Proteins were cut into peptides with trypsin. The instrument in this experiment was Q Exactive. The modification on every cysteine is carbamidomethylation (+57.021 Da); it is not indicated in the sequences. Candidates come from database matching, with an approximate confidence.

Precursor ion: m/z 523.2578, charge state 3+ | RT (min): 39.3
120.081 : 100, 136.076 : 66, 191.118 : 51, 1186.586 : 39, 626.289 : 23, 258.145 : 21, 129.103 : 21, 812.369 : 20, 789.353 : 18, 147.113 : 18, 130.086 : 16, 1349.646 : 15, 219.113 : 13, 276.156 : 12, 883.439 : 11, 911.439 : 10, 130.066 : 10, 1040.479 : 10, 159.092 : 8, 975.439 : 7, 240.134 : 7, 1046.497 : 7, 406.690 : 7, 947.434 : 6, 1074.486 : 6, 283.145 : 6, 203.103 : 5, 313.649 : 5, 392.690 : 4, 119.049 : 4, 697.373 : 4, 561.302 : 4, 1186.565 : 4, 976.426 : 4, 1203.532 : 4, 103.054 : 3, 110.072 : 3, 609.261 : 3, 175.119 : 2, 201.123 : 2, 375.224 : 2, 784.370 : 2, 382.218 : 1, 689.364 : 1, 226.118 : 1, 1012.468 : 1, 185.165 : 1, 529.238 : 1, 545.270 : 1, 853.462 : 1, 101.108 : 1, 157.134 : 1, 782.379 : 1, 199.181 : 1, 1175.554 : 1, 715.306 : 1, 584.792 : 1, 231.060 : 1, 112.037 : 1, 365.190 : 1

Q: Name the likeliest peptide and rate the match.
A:
1. AFYPQREDWVEK	0.99

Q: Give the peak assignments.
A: 120.081 is imm(F), 136.076 is imm(Y), 191.118 is a2, 1186.586 is y9, 626.289 is internal PQRED, 258.145 is y2-H2O, 129.103 is y1-H2O, 812.369 is internal PQREDW, 147.113 is y1, 130.086 is y1-NH3, 1349.646 is y10, 219.113 is b2, 276.156 is y2, 159.092 is imm(W), 561.302 is y4, 375.224 is y3, 382.218 is internal PQR, 226.118 is internal PQ, 529.238 is internal QRED, 545.270 is y8++, 101.108 is imm(K), 584.792 is y9-H2O++

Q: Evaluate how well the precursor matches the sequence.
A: The deviation from the calculated m/z of 523.2562 is +3.1 ppm.

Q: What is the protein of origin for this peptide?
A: Oligopeptide ABC transporter substrate-bindingprotein (TPE_2092, S6A4N0, Treponema pedis), residues 181 to 192.

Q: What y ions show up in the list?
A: y1, y2, y3, y4, y8, y9 and y10.

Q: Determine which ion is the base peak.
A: Identity of m/z 120.081: imm(F) - the immonium ion of phenylalanine.